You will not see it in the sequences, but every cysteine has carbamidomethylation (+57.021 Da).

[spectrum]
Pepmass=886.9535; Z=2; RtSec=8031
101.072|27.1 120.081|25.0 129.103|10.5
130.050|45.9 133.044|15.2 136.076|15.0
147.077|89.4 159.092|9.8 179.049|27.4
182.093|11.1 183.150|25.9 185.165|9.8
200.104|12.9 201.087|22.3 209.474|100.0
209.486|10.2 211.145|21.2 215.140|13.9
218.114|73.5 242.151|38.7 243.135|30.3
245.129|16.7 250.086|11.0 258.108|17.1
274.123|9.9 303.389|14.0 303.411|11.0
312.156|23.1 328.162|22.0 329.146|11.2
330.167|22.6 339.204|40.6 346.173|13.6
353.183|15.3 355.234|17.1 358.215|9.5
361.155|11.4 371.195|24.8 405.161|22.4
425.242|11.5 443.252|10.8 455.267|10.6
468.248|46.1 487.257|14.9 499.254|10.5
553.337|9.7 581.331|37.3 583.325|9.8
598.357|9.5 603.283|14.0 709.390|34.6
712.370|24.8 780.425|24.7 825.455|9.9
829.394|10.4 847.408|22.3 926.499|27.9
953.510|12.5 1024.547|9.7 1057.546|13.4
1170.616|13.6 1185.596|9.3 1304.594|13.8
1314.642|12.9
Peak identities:
* 147.077 = y1
* 218.114 = y2
* 346.173 = y3
* 926.499 = y8
* 1170.616 = y10
* 243.135 = b2
* 330.167 = b3
* 443.252 = b4
* 603.283 = b5
* 847.408 = b7
* 1057.546 = b9
* 1185.596 = b10
* 1314.642 = b11
* 130.050 = y1-NH3
* 200.104 = y2-H2O
* 201.087 = y2-NH3
* 328.162 = y3-H2O
* 329.146 = y3-NH3
* 312.156 = b3-H2O
* 425.242 = b4-H2O
* 829.394 = b7-H2O
* 215.140 = a2
* 339.204 = internal PIQ
* 353.183 = internal IQE-H2O
* 358.215 = internal FPI
* 361.155 = internal SLC
* 371.195 = internal IQE
* 405.161 = internal CPF
* 455.267 = internal PFPI
* 468.248 = internal PIQE
* 499.254 = internal QELQ
* 581.331 = internal PIQEL
* 583.325 = internal PFPIQ
* 709.390 = internal PIQELQ
* 712.370 = internal PFPIQE
* 101.072 = imm. Q
* 120.081 = imm. F
* 133.044 = imm. C(cam)
Possible sequences:
* LESLCPFPIQELQAQ (0.99)
Elemental formula: C79H125N19O25S
Theoretical neutral mass: 1771.8815 Da
Precursor error: +6.2 ppm
Backbone bonds with an ion: 11 of 14
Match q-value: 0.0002
Source protein: Probable 2-oxoadipate dehydrogenase complex component E1 homolog (Oadh, Q9VA02)
Position in protein: 834-848
Taxon: Drosophila melanogaster
Neutral mass: 1771.892 Da
Order not fixed by the main ion series: L1-E2, P6-F7, P8-I9

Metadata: Material from Drosophila melanogaster was analysed. Digestion: trypsin. Method used for fragmentation: HCD.